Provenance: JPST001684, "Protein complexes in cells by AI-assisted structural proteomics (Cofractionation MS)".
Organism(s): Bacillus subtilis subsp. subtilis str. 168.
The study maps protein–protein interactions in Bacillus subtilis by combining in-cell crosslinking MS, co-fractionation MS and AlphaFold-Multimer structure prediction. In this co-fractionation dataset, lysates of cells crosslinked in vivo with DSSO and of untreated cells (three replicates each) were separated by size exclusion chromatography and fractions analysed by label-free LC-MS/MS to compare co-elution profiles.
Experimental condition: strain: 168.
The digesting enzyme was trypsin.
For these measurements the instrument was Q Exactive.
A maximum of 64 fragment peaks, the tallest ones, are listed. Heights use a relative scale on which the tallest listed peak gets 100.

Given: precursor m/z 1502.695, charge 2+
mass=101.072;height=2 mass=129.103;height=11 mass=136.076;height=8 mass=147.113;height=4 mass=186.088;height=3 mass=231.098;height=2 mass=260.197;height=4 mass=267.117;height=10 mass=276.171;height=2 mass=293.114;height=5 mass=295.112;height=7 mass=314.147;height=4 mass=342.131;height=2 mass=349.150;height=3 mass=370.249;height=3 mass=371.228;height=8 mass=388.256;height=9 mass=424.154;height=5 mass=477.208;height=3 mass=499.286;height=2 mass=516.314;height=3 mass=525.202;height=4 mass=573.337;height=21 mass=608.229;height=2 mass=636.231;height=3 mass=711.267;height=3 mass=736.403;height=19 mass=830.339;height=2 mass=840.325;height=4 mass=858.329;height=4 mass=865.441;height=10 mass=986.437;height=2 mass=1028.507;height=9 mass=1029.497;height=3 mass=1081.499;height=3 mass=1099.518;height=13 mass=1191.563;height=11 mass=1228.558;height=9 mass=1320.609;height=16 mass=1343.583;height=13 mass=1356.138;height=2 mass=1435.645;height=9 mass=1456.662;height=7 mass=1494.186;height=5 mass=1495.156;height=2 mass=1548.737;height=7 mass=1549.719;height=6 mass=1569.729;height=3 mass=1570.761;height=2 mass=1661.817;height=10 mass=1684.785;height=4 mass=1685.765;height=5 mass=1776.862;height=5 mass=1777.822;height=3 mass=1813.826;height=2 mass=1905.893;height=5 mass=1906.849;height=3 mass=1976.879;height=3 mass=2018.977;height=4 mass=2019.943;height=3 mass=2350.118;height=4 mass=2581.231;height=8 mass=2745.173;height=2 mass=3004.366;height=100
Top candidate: MYETEGFKLEDILDEYYEYGQQIK - very strong, 99%
Mods: none | Formula: C137H198N28O46S | Theoretical neutral mass: 3003.3736 Da | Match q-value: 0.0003 | Protein: Adenylosuccinate synthetase (purA, P29726) | Protein positions: 174-197 | Species: Bacillus subtilis | Measured neutral mass: 3003.375 Da
Fragment assignments: {"immonium Q": 101.07, "y1-H2O": 129.10, "immonium Y": 136.08, "y1": 147.11, "GQ internal": 186.09, "ET internal": 231.10, "y2": 260.20, "a2": 267.12, "FK internal": 276.17, "YE internal": 293.11, "b2": 295.11, "GQQ internal": 314.15, "YGQ internal": 349.15, "y3-NH3": 371.23, "y3": 388.26, "b3": 424.15, "YGQQ internal": 477.21, "y4-NH3": 499.29, "y4": 516.31, "b4": 525.20, "y5": 573.34, "b5-H2O": 636.23, "b6": 711.27, "y6": 736.40, "a7": 830.34, "b7-H2O": 840.33, "b7": 858.33, "y7": 865.44, "b8": 986.44, "y8": 1028.51, "b9-H2O": 1081.50, "b9": 1099.52, "y9": 1191.56, "b10": 1228.56, "y10": 1320.61, "b11": 1343.58, "y11": 1435.65, "b12": 1456.66, "parent-NH3^2+": 1494.19, "y12": 1548.74, "b13": 1569.73, "y13": 1661.82, "b14": 1684.79, "y14": 1776.86, "b15": 1813.83, "y15": 1905.89, "b16": 1976.88, "y16": 2018.98, "y21": 2581.23, "b22": 2745.17}